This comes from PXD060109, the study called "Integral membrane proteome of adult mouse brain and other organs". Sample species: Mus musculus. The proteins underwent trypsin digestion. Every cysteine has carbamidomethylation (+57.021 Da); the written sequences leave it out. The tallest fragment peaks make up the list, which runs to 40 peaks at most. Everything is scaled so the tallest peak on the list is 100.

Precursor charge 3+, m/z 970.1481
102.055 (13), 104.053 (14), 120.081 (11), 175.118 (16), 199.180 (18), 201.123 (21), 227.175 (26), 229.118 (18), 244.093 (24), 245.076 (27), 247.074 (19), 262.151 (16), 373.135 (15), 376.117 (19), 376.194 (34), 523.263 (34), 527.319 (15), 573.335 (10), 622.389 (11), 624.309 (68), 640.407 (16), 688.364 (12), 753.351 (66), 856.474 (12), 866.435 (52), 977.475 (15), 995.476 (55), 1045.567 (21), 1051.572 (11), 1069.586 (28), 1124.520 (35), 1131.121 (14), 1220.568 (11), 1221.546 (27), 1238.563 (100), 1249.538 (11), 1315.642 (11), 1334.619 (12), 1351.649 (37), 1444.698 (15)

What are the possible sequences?
LLAQTLTDGGVMDELINEELETFNSR
Posterior probability: 99%
Alternative assignments: n/a

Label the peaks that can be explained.
175.118: y1
262.151: y2
376.194: y3
523.263: y4
624.309: y5
753.351: y6
866.435: y7
995.476: y8
1124.520: y9
1238.563: y10
1351.649: y11
227.175: b2
527.319: b5
640.407: b6
856.474: b8
1069.586: b11
1444.698: b14
977.475: y8-H2O
1221.546: y10-NH3
1334.619: y11-NH3
622.389: b6-H2O
1051.572: b11-H2O
199.180: a2
244.093: internal NE
245.076: internal DE
247.074: internal MD
373.135: internal NEE
376.117: internal MDE
102.055: immonium E
104.053: immonium M
120.081: immonium F

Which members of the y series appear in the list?
y1, y2, y3, y4, y5, y6, y7, y8, y9, y10 and y11.

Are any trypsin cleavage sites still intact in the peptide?
None.

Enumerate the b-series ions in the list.
b2, b5, b6, b8, b11 and b14.